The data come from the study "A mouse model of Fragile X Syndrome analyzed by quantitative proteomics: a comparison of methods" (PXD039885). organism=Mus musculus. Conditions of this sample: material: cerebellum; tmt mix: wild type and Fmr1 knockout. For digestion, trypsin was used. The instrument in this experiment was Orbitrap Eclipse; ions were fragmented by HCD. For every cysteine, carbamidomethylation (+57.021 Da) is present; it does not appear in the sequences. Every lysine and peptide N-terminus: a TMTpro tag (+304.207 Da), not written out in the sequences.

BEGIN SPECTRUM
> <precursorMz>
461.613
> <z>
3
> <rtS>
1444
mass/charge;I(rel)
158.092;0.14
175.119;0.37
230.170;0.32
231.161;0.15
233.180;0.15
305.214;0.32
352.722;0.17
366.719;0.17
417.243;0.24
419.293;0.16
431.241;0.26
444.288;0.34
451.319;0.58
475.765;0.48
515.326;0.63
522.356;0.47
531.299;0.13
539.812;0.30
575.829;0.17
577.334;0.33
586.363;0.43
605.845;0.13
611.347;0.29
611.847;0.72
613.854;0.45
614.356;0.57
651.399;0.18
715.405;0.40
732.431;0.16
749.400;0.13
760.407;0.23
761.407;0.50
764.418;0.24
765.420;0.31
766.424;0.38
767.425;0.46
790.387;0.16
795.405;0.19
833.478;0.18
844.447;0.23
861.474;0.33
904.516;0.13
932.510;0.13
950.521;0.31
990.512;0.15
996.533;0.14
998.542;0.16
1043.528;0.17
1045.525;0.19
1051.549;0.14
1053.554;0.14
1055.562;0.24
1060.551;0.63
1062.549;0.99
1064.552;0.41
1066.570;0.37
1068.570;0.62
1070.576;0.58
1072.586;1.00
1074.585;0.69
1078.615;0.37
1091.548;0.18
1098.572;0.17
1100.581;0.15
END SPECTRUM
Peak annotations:
y1 451.319
y2 522.356
y3 651.399
b1^2 231.161
b4 732.431
b4^2 366.719
b5 861.474
b5^2 431.241
b6 932.510
b2-NH3 515.326
b3-NH3 586.363
b4-NH3 715.405
b5-NH3 844.447
a5 833.478
a6 904.516
intact tag 305.214
Peptide call: RAAEEAK (0.98)
PTMs: only the fixed ones | Calculated monoisotopic mass: 1381.8175 Da | Bond coverage: 4 of 6 | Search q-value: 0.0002 | Species: Mus musculus